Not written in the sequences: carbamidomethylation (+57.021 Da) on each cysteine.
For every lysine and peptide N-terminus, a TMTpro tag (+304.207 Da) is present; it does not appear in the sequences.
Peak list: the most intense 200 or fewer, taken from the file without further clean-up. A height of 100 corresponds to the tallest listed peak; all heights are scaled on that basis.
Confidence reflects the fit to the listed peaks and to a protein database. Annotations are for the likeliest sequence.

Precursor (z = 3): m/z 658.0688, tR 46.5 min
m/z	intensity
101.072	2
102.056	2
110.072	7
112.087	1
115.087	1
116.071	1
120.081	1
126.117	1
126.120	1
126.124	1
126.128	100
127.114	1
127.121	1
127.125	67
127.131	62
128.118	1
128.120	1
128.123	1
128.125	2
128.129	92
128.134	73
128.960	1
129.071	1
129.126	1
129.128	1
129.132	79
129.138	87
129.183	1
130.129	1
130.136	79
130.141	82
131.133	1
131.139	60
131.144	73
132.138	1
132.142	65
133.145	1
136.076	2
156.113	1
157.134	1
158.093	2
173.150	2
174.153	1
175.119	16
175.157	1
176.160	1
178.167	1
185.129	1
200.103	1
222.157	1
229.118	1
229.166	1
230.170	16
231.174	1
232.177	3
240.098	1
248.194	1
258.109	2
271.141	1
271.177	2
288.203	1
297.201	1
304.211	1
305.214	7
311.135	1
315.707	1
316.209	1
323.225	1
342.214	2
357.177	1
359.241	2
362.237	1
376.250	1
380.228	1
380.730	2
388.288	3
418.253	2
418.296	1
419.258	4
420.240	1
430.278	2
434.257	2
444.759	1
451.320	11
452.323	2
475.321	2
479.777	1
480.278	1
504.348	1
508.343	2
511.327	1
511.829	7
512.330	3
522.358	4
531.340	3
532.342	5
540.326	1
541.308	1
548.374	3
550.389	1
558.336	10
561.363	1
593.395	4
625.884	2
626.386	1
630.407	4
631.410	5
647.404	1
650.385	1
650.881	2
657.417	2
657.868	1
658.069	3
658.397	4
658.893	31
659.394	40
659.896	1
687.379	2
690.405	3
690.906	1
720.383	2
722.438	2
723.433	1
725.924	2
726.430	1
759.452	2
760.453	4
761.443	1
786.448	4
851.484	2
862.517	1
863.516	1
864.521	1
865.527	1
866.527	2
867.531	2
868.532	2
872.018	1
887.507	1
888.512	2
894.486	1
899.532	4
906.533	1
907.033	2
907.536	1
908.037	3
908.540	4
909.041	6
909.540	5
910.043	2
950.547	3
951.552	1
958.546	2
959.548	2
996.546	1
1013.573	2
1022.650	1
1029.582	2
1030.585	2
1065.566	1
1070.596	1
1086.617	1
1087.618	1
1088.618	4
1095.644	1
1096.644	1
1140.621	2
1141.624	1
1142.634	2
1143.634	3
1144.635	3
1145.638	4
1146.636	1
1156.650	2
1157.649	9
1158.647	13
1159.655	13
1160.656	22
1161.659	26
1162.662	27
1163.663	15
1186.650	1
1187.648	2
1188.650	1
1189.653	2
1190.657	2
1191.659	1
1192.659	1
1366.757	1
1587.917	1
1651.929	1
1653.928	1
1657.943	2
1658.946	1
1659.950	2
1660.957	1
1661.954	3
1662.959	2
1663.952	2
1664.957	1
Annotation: [(451.320, "y(1)"), (522.358, "y(2)"), (593.395, "y(3)"), (297.201, "y(3)++"), (722.438, "y(4)"), (851.484, "y(5)"), (950.547, "y(6)"), (362.237, "b(1)"), (1022.650, "b(4)"), (511.829, "b(4)++"), (561.363, "b(5)++"), (625.884, "b(6)++"), (690.405, "b(7)++"), (725.924, "b(8)++"), (761.443, "b(9)++"), (504.348, "y(2)-H2O"), (1160.656, "y(8)-H2O"), (658.069, "precursor+++"), (102.056, "imm. E"), (305.214, "intact tag"), (126.117, "reporter ion"), (126.120, "reporter ion"), (126.124, "reporter ion"), (126.128, "reporter ion"), (127.121, "reporter ion"), (127.125, "reporter ion"), (127.131, "reporter ion"), (128.123, "reporter ion"), (128.125, "reporter ion"), (128.129, "reporter ion"), (128.134, "reporter ion"), (129.126, "reporter ion"), (129.128, "reporter ion"), (129.132, "reporter ion"), (129.138, "reporter ion"), (130.129, "reporter ion"), (130.136, "reporter ion"), (130.141, "reporter ion"), (131.133, "reporter ion"), (131.139, "reporter ion"), (131.144, "reporter ion"), (132.138, "reporter ion"), (132.142, "reporter ion"), (133.145, "reporter ion"), (452.323, "y(1) iso1"), (512.330, "b(4)++ iso1"), (626.386, "b(6)++ iso1"), (658.397, "precursor+++ iso1"), (690.906, "b(7)++ iso1"), (726.430, "b(8)++ iso1"), (951.552, "y(6) iso1"), (1161.659, "y(8)-H2O iso1"), (1162.662, "y(8)-H2O iso2"), (1163.663, "y(8)-H2O iso3")]
Interpretation: GKLDVEEAAK [99%]
Modified residues: only the fixed ones | Explained intensity: 74% | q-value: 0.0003 | Measured neutral mass: 1971.185 Da | Order not shown by the fragments: K2-D4

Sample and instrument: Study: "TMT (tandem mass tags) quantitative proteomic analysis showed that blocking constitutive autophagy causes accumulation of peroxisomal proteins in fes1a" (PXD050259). The sample originates from Arabidopsis thaliana. Sample conditions: material: seedlings; medium: MS solid medium. For digestion, trypsin was used. Note that the data were acquired on Q Exactive HF with HCD fragmentation.